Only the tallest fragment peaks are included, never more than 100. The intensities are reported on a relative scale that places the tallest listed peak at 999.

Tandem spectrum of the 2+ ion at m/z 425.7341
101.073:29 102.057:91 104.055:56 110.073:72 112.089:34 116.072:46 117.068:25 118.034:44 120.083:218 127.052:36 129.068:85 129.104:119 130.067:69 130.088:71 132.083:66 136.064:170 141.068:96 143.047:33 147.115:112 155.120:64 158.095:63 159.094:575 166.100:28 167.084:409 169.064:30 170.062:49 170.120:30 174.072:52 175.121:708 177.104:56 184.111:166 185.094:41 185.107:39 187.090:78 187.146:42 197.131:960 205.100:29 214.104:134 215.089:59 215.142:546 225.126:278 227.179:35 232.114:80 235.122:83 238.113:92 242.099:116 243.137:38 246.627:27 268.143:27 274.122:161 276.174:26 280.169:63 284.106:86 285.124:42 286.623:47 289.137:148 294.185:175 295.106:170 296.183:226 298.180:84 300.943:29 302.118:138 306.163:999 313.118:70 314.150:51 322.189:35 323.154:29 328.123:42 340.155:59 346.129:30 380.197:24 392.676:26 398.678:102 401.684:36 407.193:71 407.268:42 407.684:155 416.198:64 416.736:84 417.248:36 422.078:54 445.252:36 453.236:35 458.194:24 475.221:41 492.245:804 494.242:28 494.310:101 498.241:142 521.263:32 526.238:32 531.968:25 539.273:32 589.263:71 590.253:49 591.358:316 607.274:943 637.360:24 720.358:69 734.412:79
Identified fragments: 147.115 -> y1 +K; 294.185 -> y2 +F; 407.268 -> y3 +I; 591.358 -> y5 +PS; 296.183 -> y5^2+; 129.104 -> y1-H2O; 130.088 -> y1-NH3; 276.174 -> y2-H2O; 242.099 -> b2-H2O; 539.273 -> b5-H2O; 101.073 -> a1; 232.114 -> a2; 104.055 -> imm(M); 120.083 -> imm(F)
Leading candidate: QMPSIFK
Certainty: probable, 90%
Mods: none
Molecular formula: C39H63N9O10S
Intensity explained: 13%
Cleavages seen: 4 of 6
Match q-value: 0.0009

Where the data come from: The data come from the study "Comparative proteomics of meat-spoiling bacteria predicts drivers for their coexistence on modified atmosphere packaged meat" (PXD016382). The sample: material: bacterial cells; medium: meat simulation medium; time: exponential growth phase. The protein sample was treated with trypsin for digestion. Run on Q Exactive HF-X, fragmented with HCD.